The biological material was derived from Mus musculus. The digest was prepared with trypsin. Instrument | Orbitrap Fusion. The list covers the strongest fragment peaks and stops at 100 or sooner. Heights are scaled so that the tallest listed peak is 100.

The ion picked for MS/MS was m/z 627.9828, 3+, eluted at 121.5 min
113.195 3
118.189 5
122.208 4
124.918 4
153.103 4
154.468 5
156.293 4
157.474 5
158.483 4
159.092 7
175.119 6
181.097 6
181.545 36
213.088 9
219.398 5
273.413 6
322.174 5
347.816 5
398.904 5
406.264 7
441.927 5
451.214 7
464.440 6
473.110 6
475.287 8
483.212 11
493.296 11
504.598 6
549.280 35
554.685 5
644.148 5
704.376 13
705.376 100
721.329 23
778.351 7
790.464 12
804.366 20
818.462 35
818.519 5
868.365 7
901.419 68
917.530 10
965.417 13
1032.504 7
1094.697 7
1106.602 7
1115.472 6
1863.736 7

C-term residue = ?
Arginine (R)

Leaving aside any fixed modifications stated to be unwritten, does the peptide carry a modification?
Affirmative: a TMTpro tag on the N-terminus and oxidation on M8.

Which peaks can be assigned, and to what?
175.119: y(1) +R | 549.280: y(4) +WTS | 721.329: y(6) +GD | 868.365: y(7) +M(ox) | 965.417: y(8) +P | 483.212: y(8)++ | 406.264: b(1) +(tmtpro)-T | 493.296: b(2) +S | 705.376: b(4) +PD | 818.462: b(5) +L | 917.530: b(6) +V | 804.366: y(7)-CH4SO | 901.419: y(8)-CH4SO | 451.214: y(8)-CH4SO++ | 475.287: b(2)-H2O | 790.464: a(5) | 213.088: internal PD | 159.092: imm W

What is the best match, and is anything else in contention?
(tmtpro)-TSPDLVPM(ox)GDWTSR
Match confidence: confident, 99%

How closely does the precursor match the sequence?
By calculation the m/z is 627.9827, which means an error of +0.1 ppm.

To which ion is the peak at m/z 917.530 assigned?
The signal at m/z 917.530 is annotated b(6): the first 6 residues (TSPDLV), charge 1+.

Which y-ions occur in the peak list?
y1, y4, y6, y7 and y8.

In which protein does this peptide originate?
AP-2 complex subunit alpha-2 (Ap2a2, P17427), residues 178 to 191.